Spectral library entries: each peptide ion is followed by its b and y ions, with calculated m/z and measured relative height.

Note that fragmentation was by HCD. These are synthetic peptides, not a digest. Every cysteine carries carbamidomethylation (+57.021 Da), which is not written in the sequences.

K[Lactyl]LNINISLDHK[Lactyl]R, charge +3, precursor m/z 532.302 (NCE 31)
175.119 1000 <y1>
256.651 47 <y3^2>
314.207 208 <b2>
328.192 130 <b5^2>
375.235 266 <y2>
384.734 88 <b6^2>
414.222 322 <y6^2>
428.250 287 <b3>
470.764 64 <y7^2>
527.786 400 <y8^2>
541.334 78 <b4>
584.328 116 <y9^2>
627.321 219 <y4>
641.349 173 <y10^2>
655.377 276 <b5>
740.405 175 <y5>
768.461 28 <b6>
827.437 568 <y6>
940.521 106 <y7>
1054.564 150 <y8>

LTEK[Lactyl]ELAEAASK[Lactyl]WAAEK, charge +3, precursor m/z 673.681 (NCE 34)
147.113 362 <y1>
215.139 133 <b2>
276.155 77 <y2>
347.193 88 <y3>
418.230 132 <y4>
544.298 57 <b4>
604.309 259 <y5>
673.851 1000 <y12^2>
891.457 155 <y7>
962.494 146 <y8>

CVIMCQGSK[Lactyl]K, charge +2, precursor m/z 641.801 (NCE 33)
147.113 970 <y1>
347.229 678 <y2>
434.261 468 <y3>
491.282 1000 <y4>
619.341 617 <y5>

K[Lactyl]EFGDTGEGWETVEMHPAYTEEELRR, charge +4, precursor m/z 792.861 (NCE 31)
175.119 352 <y1>
287.177 31 <y4^2>
330.166 853 <b2>
351.698 53 <y5^2>
444.304 22 <y3>
477.234 199 <b3>
554.263 69 <y13^3>
573.347 56 <y4>
620.969 168 <y15^3>
632.320 929 <y10^2>
649.283 116 <b5>
654.773 6 <b11^2>
700.849 348 <y11^2>
702.389 28 <y5>
705.296 106 <b12^2>
726.009 99 <y17^3>
745.016 128 <y18^3>
746.321 41 <b19^3>
750.330 36 <b6>
754.831 75 <b13^2>
766.370 332 <y12^2>
788.030 173 <y19^3>
807.038 32 <y20^3>
807.352 24 <b7>
830.891 778 <y13^2>
880.425 395 <y14^2>
930.949 1000 <y15^2>
936.395 82 <b8>
947.092 17 <y24^3>
953.402 23 <b16^2>
993.416 170 <b9>
995.470 574 <y16^2>
1088.510 92 <y17^2>
1117.021 362 <y18^2>
1179.495 14 <b10>
1181.542 172 <y19^2>
1210.053 93 <y20^2>
1260.577 50 <y21^2>
1263.633 27 <y10>
1308.538 24 <b11>
1318.090 71 <y22^2>
1346.601 59 <y23^2>

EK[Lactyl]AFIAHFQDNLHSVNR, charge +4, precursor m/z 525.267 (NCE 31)
175.119 500 <y1>
289.162 94 <y2>
306.664 598 <y5^2>
330.166 185 <b2>
363.206 58 <y6^2>
366.700 37 <b6^2>
388.230 141 <y3>
401.203 86 <b3>
410.539 10 <y10^3>
420.228 154 <y7^2>
456.225 539 <y11^3>
475.262 1000 <y4>
477.741 128 <y8^2>
479.904 491 <y12^3>
517.599 400 <y13^3>
541.771 231 <y9^2>
548.271 50 <b4>
566.622 496 <y14^3>
590.301 827 <y15^3>
612.321 591 <y5>
615.305 487 <y10^2>
630.306 2 <b10^2>
657.006 123 <y16^3>
661.356 48 <b5>
683.834 355 <y11^2>
719.353 499 <y12^2>
725.405 57 <y6>
775.895 118 <y13^2>
839.448 54 <y7>
884.948 7 <y15^2>
905.450 5 <b15^2>
954.475 105 <y8>
1082.534 116 <y9>
1229.602 64 <y10>